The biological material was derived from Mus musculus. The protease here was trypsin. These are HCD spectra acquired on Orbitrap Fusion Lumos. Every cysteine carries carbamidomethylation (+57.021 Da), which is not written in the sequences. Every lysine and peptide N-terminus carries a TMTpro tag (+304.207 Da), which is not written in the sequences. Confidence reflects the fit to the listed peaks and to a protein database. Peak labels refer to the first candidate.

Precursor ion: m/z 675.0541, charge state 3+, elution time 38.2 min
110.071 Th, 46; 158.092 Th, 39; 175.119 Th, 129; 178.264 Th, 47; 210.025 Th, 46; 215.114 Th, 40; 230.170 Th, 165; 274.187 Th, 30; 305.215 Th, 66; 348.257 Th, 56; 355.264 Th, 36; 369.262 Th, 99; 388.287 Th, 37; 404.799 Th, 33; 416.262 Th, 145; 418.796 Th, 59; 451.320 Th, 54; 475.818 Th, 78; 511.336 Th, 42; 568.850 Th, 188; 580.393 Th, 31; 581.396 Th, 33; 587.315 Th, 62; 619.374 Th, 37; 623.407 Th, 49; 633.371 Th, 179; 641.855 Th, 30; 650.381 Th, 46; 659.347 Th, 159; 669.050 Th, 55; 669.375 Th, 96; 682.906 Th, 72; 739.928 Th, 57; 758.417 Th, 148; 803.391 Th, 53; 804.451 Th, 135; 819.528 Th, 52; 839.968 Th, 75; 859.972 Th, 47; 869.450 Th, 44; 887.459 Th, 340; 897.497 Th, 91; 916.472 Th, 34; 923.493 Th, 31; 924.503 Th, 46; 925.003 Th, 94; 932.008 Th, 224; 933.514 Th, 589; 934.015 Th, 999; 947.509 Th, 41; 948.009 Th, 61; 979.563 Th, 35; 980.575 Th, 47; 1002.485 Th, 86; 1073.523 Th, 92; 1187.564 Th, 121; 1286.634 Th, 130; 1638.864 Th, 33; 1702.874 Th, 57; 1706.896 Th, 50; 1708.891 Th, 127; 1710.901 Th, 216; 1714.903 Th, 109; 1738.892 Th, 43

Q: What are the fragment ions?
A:
158.092,y1-NH3
175.119,y1
215.114,y2-NH3
305.215,intact tag
369.262,b1²⁺
416.262,y4
418.796,b2²⁺
475.818,b3²⁺
511.336,b4²⁺
568.850,b5²⁺
633.371,b6²⁺
659.347,y7
669.050,precursor-H2O³⁺
669.375,precursor-NH3³⁺
682.906,b7²⁺
739.928,b9²⁺
758.417,y8
804.451,b10²⁺
839.968,b11²⁺
869.450,y9-H2O
887.459,y9
1002.485,y10
1073.523,y11
1187.564,y12
1286.634,y13

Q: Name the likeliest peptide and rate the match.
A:
  KVNADEVGGEALGR	99%

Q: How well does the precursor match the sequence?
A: m/z calculated: 675.0524. Resulting error: +2.5 ppm.

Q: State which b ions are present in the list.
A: b1, b2, b3, b4, b5, b6, b7, b9, b10 and b11.